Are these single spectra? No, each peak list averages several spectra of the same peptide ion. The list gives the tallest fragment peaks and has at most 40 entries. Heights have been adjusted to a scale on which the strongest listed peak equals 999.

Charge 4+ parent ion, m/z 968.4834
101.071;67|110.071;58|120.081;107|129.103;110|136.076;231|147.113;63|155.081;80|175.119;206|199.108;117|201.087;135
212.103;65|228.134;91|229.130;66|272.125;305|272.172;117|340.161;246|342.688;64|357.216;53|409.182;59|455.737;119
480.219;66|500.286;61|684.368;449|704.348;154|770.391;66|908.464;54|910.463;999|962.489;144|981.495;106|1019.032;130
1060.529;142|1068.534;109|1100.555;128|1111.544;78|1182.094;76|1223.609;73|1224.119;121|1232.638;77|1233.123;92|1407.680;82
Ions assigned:
- y1, 175.119
- y4, 500.286
- y6, 684.368
- y6^2, 342.688
- y8, 910.463
- y8^2, 455.737
- y9, 981.495
- y10, 1068.534
- y14, 1407.680
- y14^2, 704.348
- y30^3, 1111.544
- b2, 201.087
- b3, 272.125
- b18^2, 962.489
- b19^2, 1019.032
- b20^2, 1100.555
- b21^2, 1182.094
- b22^2, 1232.638
- b22-H2O^2, 1223.609
- b22-NH3^2, 1224.119
- PG internal, 155.081
- TP internal, 199.108
- PGG internal, 212.103
- LN internal, 228.134
- PGGQ internal, 340.161
- immonium Q, 101.071
- immonium H, 110.071
- immonium Y, 136.076
- b22^2 M+1, 1233.123
First choice: AEALPGVVHVITHLNC[+57.0215]PDIYYTPGGQSAPEPSPLDR [good, 90%]
Modifications: carbamidomethylation on C16 | Chemical formula: C172H264N46O54S | Calculated mass: 3869.9047 Da | Protein match: Probable hypoxanthine oxidase XdhD (xdhD, Q46814) | Protein positions: 223-258 | Protein's organism: Escherichia coli | Order not shown by the fragments: A1-E2, L4-G6, V7-D18, P23-Q26, P29-E30, P31-S32, P33-D35

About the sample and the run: Organism: Escherichia coli. Fragmentation was done with HCD.